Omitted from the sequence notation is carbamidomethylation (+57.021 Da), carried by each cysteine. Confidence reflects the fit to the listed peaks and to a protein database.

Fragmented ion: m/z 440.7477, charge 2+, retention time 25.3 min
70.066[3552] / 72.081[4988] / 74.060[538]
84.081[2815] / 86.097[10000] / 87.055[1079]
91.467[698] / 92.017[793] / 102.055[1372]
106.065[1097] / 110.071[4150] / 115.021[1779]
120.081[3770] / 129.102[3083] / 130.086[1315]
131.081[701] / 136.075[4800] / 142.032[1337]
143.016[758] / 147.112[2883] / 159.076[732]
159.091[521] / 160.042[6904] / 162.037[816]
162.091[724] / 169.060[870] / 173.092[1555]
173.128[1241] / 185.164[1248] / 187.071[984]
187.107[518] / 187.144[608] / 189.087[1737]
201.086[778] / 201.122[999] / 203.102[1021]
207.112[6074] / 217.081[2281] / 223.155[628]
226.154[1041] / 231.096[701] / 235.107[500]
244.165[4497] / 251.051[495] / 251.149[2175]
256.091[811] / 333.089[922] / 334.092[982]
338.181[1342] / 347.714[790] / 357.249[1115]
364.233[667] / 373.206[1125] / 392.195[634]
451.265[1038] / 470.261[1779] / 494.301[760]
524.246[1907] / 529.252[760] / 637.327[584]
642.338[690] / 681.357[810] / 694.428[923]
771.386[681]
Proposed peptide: SLGEHLPK
Reliability: firm
Other candidates: -
Monoisotopic mass: 879.4814 Da; Intensity explained: 38%; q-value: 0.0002; Source protein: Lymphocyte cytosolic protein 2 (LCP2, Q13094); Species: Homo sapiens; Measured neutral mass: 879.481 Da; Stretches of unproven order: S1-L2, G3-E4
Fragment assignments: 147.11 y1; 244.17 y2; 357.25 y3; 494.30 y4; 201.12 b2; 524.25 b5; 637.33 b6; 129.10 y1-18; 130.09 y1-17; 226.15 y2-18; 173.13 a2; 70.07 immonium P; 84.08 immonium K-17; 86.10 immonium L/I; 102.06 immonium E; 110.07 immonium H

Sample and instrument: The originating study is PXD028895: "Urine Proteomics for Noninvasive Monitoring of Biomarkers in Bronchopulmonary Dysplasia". Sample origin: Homo sapiens. enzyme=trypsin. Note that the data were acquired on Q Exactive with HCD fragmentation.